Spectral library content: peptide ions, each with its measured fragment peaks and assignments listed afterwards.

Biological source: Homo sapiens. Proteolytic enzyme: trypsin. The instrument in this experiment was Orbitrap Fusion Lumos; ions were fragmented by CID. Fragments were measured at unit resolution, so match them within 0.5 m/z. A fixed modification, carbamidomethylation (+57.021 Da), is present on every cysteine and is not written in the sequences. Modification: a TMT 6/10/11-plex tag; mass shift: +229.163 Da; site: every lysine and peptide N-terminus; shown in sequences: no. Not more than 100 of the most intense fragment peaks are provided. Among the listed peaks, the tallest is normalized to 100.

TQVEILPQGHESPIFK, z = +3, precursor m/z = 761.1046
283.10 (3)
376.32 (13) y1
392.20 (8)
420.25 (4)
446.23 (5)
459.31 (5) b2
482.62 (5)
523.34 (18) y2
524.32 (6) y2 isotope
535.06 (5)
544.00 (11) y7++
549.27 (11)
550.25 (3)
555.04 (6)
558.41 (6) b3
564.28 (5)
572.60 (14) y8++
583.38 (4)
598.75 (7)
607.99 (4)
618.55 (5)
619.59 (5)
636.41 (14) y3
637.41 (7) y3 isotope
644.90 (4)
653.15 (24)
666.79 (13) b10++
667.49 (38)
675.78 (7)
676.50 (15)
678.99 (3)
685.25 (93) y10++
687.39 (23) b4
688.34 (8) b4 isotope
717.75 (19)
722.38 (6)
722.99 (7)
725.46 (5)
729.45 (25)
730.63 (5)
731.36 (41) b11++
731.98 (100)
733.50 (99) y4
734.52 (59) y4 isotope
735.61 (5)
737.50 (7)
740.26 (5)
741.24 (5)
742.05 (8)
743.39 (5)
749.57 (16)
752.62 (6)
755.45 (8)
766.63 (9)
775.31 (71) b12++
776.39 (4)
798.52 (7)
800.48 (31) b5
801.49 (20) b5 isotope
802.48 (4)
820.54 (63) y5
821.52 (46)
822.47 (4)
823.67 (7)
862.51 (4) y13++
866.56 (4)
871.84 (3)
880.36 (11) b14++
884.25 (3)
897.71 (3)
912.61 (5)
913.59 (98) b6
914.56 (58) b6 isotope
915.49 (12)
919.13 (5)
931.58 (7) y6-H2O
932.62 (6)
940.08 (4)
949.57 (26) y6
950.52 (21)
953.94 (16) b15++
963.55 (4)
964.60 (4)
967.73 (6)
1027.09 (6)
1045.61 (4)
1054.76 (4)
1062.44 (7)
1063.21 (10)
1064.41 (10)
1086.63 (5) y7
1087.62 (5)
1138.70 (10) b8
1139.66 (13)
1143.62 (5) y8
1144.69 (5)
1195.72 (14) b9
1196.65 (13) b9 isotope
1368.72 (6) y10
1369.78 (10)
Assignment confidence: high